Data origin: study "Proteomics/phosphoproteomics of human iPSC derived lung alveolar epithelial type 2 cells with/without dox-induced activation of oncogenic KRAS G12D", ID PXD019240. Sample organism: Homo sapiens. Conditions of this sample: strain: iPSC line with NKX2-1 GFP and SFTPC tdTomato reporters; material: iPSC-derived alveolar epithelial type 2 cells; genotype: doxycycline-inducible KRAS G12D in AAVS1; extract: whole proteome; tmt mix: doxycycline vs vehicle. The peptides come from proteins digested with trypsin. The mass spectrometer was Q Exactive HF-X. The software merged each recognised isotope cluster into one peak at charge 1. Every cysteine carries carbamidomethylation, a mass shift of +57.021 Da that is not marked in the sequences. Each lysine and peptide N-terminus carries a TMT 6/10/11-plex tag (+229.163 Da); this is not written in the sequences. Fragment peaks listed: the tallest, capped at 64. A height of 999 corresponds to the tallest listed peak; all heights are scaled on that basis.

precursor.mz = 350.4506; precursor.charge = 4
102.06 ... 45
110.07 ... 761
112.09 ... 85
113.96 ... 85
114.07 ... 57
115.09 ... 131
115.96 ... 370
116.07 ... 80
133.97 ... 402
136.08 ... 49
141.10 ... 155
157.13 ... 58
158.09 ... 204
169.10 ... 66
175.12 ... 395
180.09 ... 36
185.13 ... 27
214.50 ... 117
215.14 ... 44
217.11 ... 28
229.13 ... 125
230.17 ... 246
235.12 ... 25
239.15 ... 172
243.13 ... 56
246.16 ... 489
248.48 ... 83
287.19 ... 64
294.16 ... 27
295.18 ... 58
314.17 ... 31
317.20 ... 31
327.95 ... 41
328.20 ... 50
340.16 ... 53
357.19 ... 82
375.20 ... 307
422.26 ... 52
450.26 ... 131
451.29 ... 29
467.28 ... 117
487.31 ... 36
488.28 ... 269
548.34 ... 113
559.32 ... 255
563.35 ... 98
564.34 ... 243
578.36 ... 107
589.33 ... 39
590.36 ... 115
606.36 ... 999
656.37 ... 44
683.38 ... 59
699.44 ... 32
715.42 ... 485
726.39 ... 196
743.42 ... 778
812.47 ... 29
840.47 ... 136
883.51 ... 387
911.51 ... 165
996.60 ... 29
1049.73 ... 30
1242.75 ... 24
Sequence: GYRHPALEAR (99%)
PTMs: only the fixed ones | Formula: C59[13C]4H100N19[15N]O16 | Theoretical neutral mass: 1397.7731 Da | Precursor mass error: +0.2 ppm | Explained intensity: 73% | Cleavages seen: 9 of 9 | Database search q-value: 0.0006 | Source protein: EKC/KEOPS complex subunit TP53RK (TP53RK, Q96S44) | Organism: Homo sapiens | Observed mass: 1397.773 Da
Assigned peaks: 102.06 = E immonium, 110.07 = H immonium, 112.09 = R-17 immonium, 136.08 = Y immonium, 141.10 = int PA-28, 158.09 = y1-17, 169.10 = int PA, 175.12 = y1, 185.13 = int AL, 215.14 = int LE-28, 229.13 = y2-17, 230.17 = whole tag, 235.12 = int HP, 243.13 = int LE, 246.16 = y2, 248.48 = b4(3+), 287.19 = b1, 314.17 = int ALE, 357.19 = y3-18, 375.20 = y3, 422.26 = a2, 450.26 = b2, 488.28 = y4, 559.32 = y5, 578.36 = a3, 589.33 = b3-17, 606.36 = b3, 656.37 = y6, 715.42 = a4, 726.39 = b4-17, 743.42 = b4, 812.47 = a5, 840.47 = b5, 883.51 = a6, 911.51 = b6